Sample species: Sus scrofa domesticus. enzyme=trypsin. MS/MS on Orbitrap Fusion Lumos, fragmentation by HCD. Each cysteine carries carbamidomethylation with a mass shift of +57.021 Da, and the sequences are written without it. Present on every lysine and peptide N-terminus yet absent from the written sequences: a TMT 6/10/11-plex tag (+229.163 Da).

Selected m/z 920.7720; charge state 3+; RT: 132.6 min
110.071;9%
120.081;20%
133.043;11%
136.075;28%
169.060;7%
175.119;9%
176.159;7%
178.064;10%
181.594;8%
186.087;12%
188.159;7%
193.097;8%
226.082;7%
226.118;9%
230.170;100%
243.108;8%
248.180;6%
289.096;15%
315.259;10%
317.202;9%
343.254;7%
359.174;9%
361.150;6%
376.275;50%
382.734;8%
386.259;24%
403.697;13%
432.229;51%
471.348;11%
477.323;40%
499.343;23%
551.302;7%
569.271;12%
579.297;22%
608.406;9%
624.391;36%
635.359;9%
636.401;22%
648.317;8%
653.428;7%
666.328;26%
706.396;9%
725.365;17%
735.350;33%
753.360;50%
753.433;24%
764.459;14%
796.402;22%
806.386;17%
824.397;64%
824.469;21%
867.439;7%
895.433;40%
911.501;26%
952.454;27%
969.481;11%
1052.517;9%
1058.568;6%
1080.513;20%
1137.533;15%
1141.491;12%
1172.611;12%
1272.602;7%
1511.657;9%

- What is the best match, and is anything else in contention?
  {"SDFSSAAGQGYCQGGFSAEFTK": "confident"}

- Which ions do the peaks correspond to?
  230.170 = intact tag | 824.397 = b6 | 432.229 = b2 | 376.275 = y1 | 753.360 = b5 | 477.323 = y2 | 895.433 = b7 | 624.391 = y3 | 735.350 = b5-H2O | 136.075 = imm(Y) | 952.454 = b8 | 666.328 = b4 | 911.501 = y6 | 753.433 = y4 | 579.297 = b3 | 796.402 = a6 | 824.469 = y5 | 1080.513 = b9 | 120.081 = imm(F) | 725.365 = a5 | 806.386 = b6-H2O | 1137.533 = b10 | 289.096 = int(CQ) | 1172.611 = y9 | 186.087 = int(GQ) | 133.043 = imm(C(cam)) | 1052.517 = a9 | 317.202 = b1 | 243.108 = int(GQG) | 648.317 = b4-H2O | 551.302 = a3 | 867.439 = a7 | 1058.568 = y7

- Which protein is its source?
  Integrin alpha-5 (A0A481ARM8), residues 249 to 270; it is shared, with other genes numbering 16.

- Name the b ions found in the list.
  b1, b2, b3, b4, b5, b6, b7, b8, b9 and b10.

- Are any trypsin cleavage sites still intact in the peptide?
  Missed cleavages: none.